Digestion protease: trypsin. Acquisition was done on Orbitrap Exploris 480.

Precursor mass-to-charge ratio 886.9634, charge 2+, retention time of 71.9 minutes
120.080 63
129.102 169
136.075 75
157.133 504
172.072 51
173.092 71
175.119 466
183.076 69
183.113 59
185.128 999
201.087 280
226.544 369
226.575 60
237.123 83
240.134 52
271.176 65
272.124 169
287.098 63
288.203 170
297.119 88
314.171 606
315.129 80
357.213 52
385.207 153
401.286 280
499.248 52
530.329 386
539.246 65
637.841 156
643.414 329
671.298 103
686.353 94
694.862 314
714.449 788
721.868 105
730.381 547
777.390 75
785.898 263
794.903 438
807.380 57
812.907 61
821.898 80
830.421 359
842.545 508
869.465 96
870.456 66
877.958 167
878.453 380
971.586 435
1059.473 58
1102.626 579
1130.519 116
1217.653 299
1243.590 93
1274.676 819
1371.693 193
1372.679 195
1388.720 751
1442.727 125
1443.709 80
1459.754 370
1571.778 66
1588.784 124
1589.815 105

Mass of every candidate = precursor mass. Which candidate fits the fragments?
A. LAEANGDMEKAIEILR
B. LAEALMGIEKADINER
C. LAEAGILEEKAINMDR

Option A: LAEANGDMEKAIEILR. A count of matched b and y ions gives 27 for A, 12 for B and 11 for C.

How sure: 99%
Peak annotations:
| m/z | ion |
|---|---|
| 157.133 | a(2) |
| 172.072 | int. NG |
| 173.092 | int. AE-CO |
| 175.119 | y(1) |
| 183.076 | int. AE-H2O |
| 185.128 | b(2) |
| 201.087 | int. AE |
| 271.176 | y(2)-NH3 |
| 272.124 | int. AEA |
| 287.098 | int. NGD |
| 288.203 | y(2) |
| 297.119 | int. EAN-H2O |
| 314.171 | b(3) |
| 315.129 | int. EAN |
| 357.213 | a(4) |
| 385.207 | b(4) |
| 401.286 | y(3) |
| 499.248 | b(5) |
| 530.329 | y(4) |
| 539.246 | b(6)-NH3 |
| 637.841 | y(11)++ |
| 643.414 | y(5) |
| 671.298 | b(7) |
| 686.353 | y(12)-NH3++ |
| 694.862 | y(12)++ |
| 714.449 | y(6) |
| 721.868 | y(13)-NH3++ |
| 730.381 | y(13)++ |
| 785.898 | y(14)-H2O++ |
| 794.903 | y(14)++ |
| 830.421 | y(15)++ |
| 842.545 | y(7) |
| 877.958 | parent-H2O++ |
| 878.453 | parent-NH3++ |
| 971.586 | y(8) |
| 1059.473 | b(10) |
| 1102.626 | y(9) |
| 1130.519 | b(11) |
| 1217.653 | y(10) |
| 1243.590 | b(12) |
| 1274.676 | y(11) |
| 1371.693 | y(12)-NH3 |
| 1388.720 | y(12) |
| 1442.727 | y(13)-NH3 |
| 1459.754 | y(13) |
| 1571.778 | y(14)-NH3 |
| 1588.784 | y(14) |